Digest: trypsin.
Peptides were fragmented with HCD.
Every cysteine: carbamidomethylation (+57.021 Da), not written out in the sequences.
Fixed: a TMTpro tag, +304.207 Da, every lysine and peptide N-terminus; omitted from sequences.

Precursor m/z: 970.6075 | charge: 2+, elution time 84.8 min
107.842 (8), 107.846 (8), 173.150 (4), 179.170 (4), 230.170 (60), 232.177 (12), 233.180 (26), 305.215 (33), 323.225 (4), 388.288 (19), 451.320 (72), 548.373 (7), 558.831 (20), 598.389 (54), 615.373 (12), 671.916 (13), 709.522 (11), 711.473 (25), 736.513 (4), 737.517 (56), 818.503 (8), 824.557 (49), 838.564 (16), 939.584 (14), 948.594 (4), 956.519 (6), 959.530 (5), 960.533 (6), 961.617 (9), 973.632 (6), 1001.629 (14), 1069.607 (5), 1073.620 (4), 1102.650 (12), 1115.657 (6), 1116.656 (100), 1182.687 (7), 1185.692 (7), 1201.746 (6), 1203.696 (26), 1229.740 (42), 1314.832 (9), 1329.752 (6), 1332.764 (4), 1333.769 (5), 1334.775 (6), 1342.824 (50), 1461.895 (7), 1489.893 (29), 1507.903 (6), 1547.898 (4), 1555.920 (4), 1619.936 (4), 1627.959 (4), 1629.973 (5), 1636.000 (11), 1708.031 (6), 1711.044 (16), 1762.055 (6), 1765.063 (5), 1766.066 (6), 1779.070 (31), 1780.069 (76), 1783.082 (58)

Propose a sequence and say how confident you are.
1. KTYDLLFK	confident, 99%

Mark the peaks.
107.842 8 ?
107.846 8 ?
173.150 4 ?
179.170 4 ?
230.170 60 ?
232.177 12 ?
233.180 26 ?
305.215 33 whole tag
323.225 4 ?
388.288 19 ?
451.320 72 y1
548.373 7 ?
558.831 20 b4++
598.389 54 y2
615.373 12 b5++
671.916 13 b6++
709.522 11 a1
711.473 25 y3
736.513 4 ?
737.517 56 b1
818.503 8 ?
824.557 49 y4
838.564 16 b2
939.584 14 y5
948.594 4 ?
956.519 6 ?
959.530 5 ?
960.533 6 ?
961.617 9 ?
973.632 6 a3
1001.629 14 b3
1069.607 5 ?
1073.620 4 ?
1102.650 12 y6
1115.657 6 ?
1116.656 100 b4
1182.687 7 ?
1185.692 7 y7-H2O
1201.746 6 a5
1203.696 26 y7
1229.740 42 b5
1314.832 9 a6
1329.752 6 ?
1332.764 4 ?
1333.769 5 ?
1334.775 6 ?
1342.824 50 b6
1461.895 7 a7
1489.893 29 b7
1507.903 6 ?
1547.898 4 ?
1555.920 4 ?
1619.936 4 ?
1627.959 4 ?
1629.973 5 ?
1636.000 11 ?
1708.031 6 ?
1711.044 16 ?
1762.055 6 ?
1765.063 5 ?
1766.066 6 ?
1779.070 31 ?
1780.069 76 ?
1783.082 58 ?